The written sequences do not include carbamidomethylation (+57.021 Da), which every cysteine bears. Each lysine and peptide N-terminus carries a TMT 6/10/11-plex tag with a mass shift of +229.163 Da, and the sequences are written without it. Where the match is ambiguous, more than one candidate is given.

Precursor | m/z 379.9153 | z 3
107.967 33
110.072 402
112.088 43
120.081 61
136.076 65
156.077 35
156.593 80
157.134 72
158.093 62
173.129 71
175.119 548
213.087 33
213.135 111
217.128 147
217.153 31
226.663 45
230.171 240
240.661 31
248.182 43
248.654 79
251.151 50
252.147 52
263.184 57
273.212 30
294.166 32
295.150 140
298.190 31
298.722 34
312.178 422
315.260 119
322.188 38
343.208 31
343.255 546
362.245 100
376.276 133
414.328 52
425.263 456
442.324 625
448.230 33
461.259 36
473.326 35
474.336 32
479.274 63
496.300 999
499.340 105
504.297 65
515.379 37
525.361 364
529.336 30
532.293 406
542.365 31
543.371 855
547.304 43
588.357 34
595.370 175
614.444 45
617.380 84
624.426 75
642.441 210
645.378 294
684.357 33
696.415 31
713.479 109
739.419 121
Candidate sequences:
* LVTVALHR (0.99)
Formula: C49[13C]4H93N14[15N]O12 | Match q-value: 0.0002 | Source protein: eEF1A lysine and N-terminal methyltransferase (Mettl13, A0A8I5ZV13) | Position in protein: 334-341 | Residues the ladder does not order: none
Peaks accounted for:
110.072  immonium H
112.088  immonium R-NH3
156.593  y2 2+
158.093  y1-NH3
175.119  y1
213.135  y3 2+
230.171  intact tag
248.654  y4 2+
251.151  internal-LH
294.166  y2-H2O
295.150  y2-NH3
298.190  y5 2+
312.178  y2
315.260  a1
322.188  internal-ALH
343.255  b1
414.328  a2
425.263  y3
442.324  b2
479.274  y4-NH3
496.300  y4
515.379  a3
525.361  b3-H2O
543.371  b3
595.370  y5
614.444  a4
624.426  b4-H2O
642.441  b4
696.415  y6
713.479  b5

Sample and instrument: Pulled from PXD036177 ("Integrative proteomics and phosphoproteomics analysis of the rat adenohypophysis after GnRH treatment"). The sample was sourced from Rattus norvegicus. Recorded for this sample: material: adenohypophysis; multiplexed conditions: negative control and GnRH (gonadorelin) treated. Protease for the digest: trypsin. Instrument: Q Exactive HF, HCD.